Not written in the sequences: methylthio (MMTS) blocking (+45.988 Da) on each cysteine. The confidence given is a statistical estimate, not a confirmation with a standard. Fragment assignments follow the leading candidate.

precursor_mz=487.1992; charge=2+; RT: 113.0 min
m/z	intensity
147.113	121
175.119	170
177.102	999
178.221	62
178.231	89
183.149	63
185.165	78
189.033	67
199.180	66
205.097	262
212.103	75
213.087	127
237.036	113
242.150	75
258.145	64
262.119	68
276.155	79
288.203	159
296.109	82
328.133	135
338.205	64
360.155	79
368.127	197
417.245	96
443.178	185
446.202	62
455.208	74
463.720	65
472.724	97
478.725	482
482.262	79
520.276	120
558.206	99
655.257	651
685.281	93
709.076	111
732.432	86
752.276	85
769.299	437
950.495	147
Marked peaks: 147.11 is y1 | 296.11 is y2 | 443.18 is y3 | 558.21 is y4 | 655.26 is y5 | 328.13 is y5²⁺ | 769.30 is y6 | 205.10 is b2 | 752.28 is y6-NH3 | 177.10 is a2 | 212.10 is NP internal | 213.09 is PD internal | 262.12 is FN internal | 360.16 is PDF internal
Proposed peptide: GFNPDFCK
Match confidence: confident
Competing matches: n/a
Molecular formula: C43H60N10O12S2 | Calculated mass: 972.3834 Da | Mass error: +0.5 ppm | Bond coverage: 6 of 7 | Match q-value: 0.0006

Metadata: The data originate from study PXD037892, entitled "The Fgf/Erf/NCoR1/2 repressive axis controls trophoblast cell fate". Taxon: Mus musculus. Sample conditions: strain: TSGFP trophoblast stem cell line; material: trophoblast stem cells; genotype: Tbl1x-3xFlag overexpression; treatment: PD0325901; dose: 3 µM; extract: anti-FLAG co-immunoprecipitation of nuclear extract, on-bead digest; method: Orbitrap Fusion Lumos. Proteins were digested with trypsin. The peptide ions were fragmented by HCD.